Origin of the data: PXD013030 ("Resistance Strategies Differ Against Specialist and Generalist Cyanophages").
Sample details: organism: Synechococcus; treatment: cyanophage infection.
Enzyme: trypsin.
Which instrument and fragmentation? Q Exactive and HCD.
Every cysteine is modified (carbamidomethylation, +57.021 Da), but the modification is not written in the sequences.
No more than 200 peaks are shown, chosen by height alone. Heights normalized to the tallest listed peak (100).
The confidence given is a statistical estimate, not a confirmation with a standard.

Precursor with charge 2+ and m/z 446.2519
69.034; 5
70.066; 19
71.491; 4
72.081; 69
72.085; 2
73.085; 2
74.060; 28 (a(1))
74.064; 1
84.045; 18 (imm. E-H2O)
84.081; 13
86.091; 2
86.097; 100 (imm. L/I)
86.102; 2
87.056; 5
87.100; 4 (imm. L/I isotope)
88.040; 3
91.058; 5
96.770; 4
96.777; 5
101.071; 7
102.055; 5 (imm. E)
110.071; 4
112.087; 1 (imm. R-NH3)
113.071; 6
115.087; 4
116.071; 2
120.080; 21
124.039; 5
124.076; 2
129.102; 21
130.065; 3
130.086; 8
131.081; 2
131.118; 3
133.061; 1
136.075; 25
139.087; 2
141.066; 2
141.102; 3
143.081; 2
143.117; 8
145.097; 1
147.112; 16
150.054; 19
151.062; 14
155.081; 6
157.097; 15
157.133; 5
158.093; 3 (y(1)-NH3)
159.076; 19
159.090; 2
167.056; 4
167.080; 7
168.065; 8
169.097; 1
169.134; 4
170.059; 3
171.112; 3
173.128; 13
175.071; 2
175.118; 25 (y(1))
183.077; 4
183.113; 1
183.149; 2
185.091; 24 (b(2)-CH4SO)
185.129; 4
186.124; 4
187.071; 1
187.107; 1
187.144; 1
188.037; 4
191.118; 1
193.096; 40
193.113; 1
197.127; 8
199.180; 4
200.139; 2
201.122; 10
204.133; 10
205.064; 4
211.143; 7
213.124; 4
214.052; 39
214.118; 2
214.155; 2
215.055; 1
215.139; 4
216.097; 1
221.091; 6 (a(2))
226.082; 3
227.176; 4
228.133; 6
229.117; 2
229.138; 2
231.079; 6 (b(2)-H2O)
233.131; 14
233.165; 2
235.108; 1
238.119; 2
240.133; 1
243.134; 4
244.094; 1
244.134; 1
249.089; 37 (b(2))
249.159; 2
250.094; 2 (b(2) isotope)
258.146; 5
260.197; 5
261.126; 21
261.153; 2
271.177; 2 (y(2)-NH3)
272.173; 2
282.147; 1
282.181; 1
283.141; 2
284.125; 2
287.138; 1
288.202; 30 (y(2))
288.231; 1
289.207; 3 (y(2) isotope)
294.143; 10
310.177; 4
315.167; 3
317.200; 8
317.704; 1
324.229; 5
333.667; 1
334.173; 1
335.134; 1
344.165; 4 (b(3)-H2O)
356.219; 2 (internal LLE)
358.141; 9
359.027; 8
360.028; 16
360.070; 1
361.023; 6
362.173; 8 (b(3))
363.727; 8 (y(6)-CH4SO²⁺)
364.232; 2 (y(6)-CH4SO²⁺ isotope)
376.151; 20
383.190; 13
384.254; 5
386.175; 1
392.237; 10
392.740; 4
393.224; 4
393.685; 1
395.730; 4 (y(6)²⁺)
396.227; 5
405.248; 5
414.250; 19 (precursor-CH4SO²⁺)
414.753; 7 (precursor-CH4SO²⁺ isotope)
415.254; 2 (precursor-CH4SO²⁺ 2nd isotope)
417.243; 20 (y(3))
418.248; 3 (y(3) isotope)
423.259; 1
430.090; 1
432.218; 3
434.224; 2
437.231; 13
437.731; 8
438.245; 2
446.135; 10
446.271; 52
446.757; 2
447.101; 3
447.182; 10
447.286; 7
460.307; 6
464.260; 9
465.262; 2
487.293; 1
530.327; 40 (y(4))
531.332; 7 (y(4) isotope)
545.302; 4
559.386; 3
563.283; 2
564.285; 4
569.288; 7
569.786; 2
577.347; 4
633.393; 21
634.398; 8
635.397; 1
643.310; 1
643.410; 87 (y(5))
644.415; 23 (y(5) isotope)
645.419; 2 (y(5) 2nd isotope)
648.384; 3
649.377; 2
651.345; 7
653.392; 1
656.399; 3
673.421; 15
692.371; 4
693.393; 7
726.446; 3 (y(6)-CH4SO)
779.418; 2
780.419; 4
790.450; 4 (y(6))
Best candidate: TM(+15.99)LLEIR (99%)
Calculated monoisotopic mass: 890.4895 Da
Matched intensity: 34%
Cleavages seen: 6 of 6
Order not shown by the fragments: none